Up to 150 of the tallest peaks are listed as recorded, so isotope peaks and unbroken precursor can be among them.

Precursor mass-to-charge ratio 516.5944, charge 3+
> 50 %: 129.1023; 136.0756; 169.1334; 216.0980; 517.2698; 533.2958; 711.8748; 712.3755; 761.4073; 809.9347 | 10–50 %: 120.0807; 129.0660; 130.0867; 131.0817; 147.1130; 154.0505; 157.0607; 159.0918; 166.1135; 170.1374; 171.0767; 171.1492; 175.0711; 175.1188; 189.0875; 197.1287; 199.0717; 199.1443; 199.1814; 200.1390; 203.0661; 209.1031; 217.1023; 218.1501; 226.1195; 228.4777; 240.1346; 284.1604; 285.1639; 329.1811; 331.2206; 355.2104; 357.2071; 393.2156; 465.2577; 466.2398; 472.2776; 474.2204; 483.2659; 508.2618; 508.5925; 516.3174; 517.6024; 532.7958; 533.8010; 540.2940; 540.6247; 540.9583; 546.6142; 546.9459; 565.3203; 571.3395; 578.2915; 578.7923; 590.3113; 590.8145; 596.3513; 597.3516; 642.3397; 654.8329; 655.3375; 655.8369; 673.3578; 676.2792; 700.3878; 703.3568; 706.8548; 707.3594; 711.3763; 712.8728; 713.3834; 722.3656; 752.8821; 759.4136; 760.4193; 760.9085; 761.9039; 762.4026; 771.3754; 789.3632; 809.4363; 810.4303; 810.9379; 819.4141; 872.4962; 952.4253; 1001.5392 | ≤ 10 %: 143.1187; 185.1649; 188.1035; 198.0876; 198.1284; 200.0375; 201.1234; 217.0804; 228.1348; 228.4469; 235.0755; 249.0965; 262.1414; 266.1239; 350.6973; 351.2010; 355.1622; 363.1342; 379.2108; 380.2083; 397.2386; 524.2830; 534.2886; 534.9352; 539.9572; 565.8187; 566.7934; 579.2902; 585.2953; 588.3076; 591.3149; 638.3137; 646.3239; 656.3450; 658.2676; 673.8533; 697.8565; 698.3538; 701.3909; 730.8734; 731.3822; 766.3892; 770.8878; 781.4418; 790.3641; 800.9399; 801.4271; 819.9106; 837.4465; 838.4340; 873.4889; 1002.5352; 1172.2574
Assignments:
* 129.1023 = y1-18
* 130.0867 = y1-17
* 136.0756 = immonium Y
* 147.1130 = y1
* 175.0711 = a2
* 200.1390 = y2-18
* 201.1234 = y2-17
* 203.0661 = b2
* 218.1501 = y2
* 355.2104 = y3
* 379.2108 = internal-IQH
* 380.2083 = y6^2
* 465.2577 = y4-18
* 466.2398 = y4-17
* 474.2204 = internal-SEKE
* 483.2659 = y4
* 534.2886 = internal-KELY
* 565.3203 = y9^2
* 565.8187 = y9^2 M+1
* 596.3513 = y5
* 597.3516 = y5 M+1
* 658.2676 = b6-18
* 673.3578 = y11^2
* 673.8533 = y11^2 M+1
* 676.2792 = b6
* 722.3656 = y12-17^2
* 730.8734 = y12^2
* 759.4136 = y6
* 760.4193 = y6 M+1
* 789.3632 = b7
* 790.3641 = b7 M+1
* 872.4962 = y7
* 952.4253 = b8
* 1001.5392 = y8
* 1002.5352 = y8 M+1
Suggested sequence: SDSEKELYIQHAK
Confidence: 99%
Lower-ranked matches: nothing close
Elemental formula: C67H106N18O24
Calculated monoisotopic mass: 1546.7627 Da
Bonds covered: 11 of 12
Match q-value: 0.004
Source protein: Transcription factor A, mitochondrial (TFAM, Q00059)
Precursor neutral mass: 1546.761 Da
Residues the ladder does not order: S3-E4

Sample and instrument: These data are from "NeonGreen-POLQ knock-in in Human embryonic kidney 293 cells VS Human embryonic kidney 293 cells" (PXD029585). Biological source: Homo sapiens. Recorded for this sample: strain: HEK-293T; material: nuclear extract; extract: mNeonGreen-Trap immunoprecipitation. Protease: trypsin. Instrument: Orbitrap Exploris 480 (fragmentation by HCD).